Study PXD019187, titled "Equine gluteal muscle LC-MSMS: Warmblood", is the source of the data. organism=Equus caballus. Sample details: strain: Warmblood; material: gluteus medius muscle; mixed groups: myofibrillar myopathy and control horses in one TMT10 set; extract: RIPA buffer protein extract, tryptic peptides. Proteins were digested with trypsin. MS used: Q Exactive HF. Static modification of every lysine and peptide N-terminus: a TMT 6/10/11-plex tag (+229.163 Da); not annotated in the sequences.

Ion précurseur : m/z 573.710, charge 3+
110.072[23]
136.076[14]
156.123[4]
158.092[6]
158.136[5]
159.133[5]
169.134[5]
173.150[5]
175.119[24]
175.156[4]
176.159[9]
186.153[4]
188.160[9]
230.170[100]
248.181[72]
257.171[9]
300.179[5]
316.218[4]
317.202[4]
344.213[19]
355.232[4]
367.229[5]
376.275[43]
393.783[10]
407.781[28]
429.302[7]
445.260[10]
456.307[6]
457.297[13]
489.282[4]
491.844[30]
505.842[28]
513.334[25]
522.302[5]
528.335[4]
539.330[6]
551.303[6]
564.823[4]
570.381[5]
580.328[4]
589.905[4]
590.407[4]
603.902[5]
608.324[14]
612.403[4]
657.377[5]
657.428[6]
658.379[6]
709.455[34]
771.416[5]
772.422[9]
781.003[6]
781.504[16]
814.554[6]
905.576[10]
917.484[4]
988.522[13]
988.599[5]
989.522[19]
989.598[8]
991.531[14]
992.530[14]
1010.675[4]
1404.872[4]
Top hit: NLKPVPVHK
Est. probability: 0.99
Mods: only the fixed ones | Theoretical neutral mass: 1718.1175 Da | Intensity explained: 47% | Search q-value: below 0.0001 | Measured neutral mass: 1718.108 Da | Residues whose order the peaks leave open: none
Annotated peaks:
230.170 → whole tag
376.275 → y1
709.455 → y4
407.781 → b3^2
505.842 → b5^2
513.334 → y2
110.072 → Imm-H
344.213 → b1
457.297 → b2
905.576 → y6
257.171 → y2^2
429.302 → a2
814.554 → b3
456.307 → b4^2
603.902 → b7^2
355.232 → y4^2
612.403 → y3
316.218 → a1
1010.675 → b5
Likely also present: NLAENISR/2 at m/z 573.32, with y1 175.119, y4 489.282, b3 528.335, b4 657.377, b5 771.416